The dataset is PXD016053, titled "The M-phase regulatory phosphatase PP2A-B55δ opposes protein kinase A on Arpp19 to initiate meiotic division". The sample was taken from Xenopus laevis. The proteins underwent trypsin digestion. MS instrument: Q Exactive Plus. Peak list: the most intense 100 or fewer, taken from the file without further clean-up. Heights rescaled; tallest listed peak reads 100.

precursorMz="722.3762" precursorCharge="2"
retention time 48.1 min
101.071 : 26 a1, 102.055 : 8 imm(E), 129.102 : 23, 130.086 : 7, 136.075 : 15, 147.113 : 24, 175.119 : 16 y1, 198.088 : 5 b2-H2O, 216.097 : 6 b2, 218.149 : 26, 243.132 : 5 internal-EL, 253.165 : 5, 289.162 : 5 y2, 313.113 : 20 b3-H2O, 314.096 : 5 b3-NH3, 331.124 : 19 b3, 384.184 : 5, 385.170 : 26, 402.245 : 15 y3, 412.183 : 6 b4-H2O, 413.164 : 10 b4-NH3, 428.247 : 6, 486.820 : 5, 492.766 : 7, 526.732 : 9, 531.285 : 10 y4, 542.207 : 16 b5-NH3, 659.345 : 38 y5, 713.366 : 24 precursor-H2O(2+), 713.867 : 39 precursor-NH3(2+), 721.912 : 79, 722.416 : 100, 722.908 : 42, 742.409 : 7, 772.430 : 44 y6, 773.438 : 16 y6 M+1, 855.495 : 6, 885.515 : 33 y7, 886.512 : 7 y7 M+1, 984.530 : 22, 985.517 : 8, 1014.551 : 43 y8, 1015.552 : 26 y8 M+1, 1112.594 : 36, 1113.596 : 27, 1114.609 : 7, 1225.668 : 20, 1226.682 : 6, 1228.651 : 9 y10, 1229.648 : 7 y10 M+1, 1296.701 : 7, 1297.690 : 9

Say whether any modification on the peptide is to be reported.
No reportable modification.

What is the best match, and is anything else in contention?
1. QSDVELLQELNR | 99%
Likely co-fragmented peptide: LRLEETLEQLAK/2 at m/z 721.91, with y1 147.113, y2 218.149, b6 742.409, b7 855.495, b8 984.530, b9 1112.594, b10 1225.668